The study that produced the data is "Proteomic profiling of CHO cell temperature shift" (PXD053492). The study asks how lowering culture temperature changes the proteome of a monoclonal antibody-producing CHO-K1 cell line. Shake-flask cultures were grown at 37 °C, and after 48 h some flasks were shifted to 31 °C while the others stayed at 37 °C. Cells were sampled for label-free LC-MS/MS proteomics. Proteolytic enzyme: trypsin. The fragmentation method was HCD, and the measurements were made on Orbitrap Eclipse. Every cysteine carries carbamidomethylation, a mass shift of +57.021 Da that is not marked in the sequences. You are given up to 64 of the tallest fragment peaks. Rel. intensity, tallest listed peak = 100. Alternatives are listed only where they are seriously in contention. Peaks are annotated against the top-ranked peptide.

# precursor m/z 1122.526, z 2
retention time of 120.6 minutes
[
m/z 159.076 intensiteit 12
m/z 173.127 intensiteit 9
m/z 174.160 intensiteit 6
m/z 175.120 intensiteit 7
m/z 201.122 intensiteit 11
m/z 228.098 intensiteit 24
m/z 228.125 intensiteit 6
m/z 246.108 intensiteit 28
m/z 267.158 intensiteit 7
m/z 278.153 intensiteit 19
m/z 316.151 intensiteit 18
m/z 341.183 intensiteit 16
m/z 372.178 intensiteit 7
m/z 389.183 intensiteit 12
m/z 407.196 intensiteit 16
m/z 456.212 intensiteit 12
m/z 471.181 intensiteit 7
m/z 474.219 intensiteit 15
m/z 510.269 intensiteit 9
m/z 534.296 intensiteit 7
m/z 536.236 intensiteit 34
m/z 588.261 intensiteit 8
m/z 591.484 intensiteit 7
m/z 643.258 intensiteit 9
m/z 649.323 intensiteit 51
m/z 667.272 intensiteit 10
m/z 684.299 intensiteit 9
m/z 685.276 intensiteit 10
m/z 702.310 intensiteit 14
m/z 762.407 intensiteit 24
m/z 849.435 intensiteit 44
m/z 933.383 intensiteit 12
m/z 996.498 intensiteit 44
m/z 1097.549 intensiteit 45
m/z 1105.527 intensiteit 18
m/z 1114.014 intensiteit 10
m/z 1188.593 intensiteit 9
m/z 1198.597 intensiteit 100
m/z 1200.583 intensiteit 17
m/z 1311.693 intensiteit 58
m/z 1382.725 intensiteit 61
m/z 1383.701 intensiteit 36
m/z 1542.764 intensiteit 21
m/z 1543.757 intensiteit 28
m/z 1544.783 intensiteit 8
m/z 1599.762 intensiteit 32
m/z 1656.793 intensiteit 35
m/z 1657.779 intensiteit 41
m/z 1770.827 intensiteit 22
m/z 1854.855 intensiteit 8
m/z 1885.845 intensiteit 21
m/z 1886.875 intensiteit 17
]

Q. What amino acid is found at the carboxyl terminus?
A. Lysine, i.e. K.

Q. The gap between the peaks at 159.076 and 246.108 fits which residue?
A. Gap 87.032: serine (S), residue mass 87.032.

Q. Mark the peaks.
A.
- y2 +MK, 278.153
- y3 +E, 407.196
- y4 +E, 536.236
- y5 +L, 649.323
- y6 +I, 762.407
- y7 +S, 849.435
- y8 +F, 996.498
- y9 +T, 1097.549
- y10 +T, 1198.597
- y11 +L, 1311.693
- y12 +A, 1382.725
- y13 +C, 1542.764
- y14 +G, 1599.762
- y15 +G, 1656.793
- y16 +N, 1770.827
- y17 +D, 1885.845
- b2 +SA, 159.076
- b3 +S, 246.108
- b5 +LD, 474.219
- b6 +N, 588.261
- b8 +GG, 702.310
- b10 +CA, 933.383
- y3-H2O, 389.183
- b3-H2O, 228.098
- b4-H2O, 341.183
- b5-H2O, 456.212
- b8-H2O, 684.299
- b8-NH3, 685.276
- p-NH3 2+, 1114.014
- internal SL-CO, 173.127
- internal SL, 201.122
- internal SLD, 316.151
- internal LEE, 372.178
- y13 isotope, 1543.757

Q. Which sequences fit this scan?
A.
- SASLDNGGCALTTFSILEEMK, near certain

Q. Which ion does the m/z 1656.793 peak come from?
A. Ion: y15. m/z: 1656.793. Corresponds to the last 15 residues (GGCALTTFSILEEMK), charge 1+.

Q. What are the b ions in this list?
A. b2, b3, b5, b6, b8 and b10.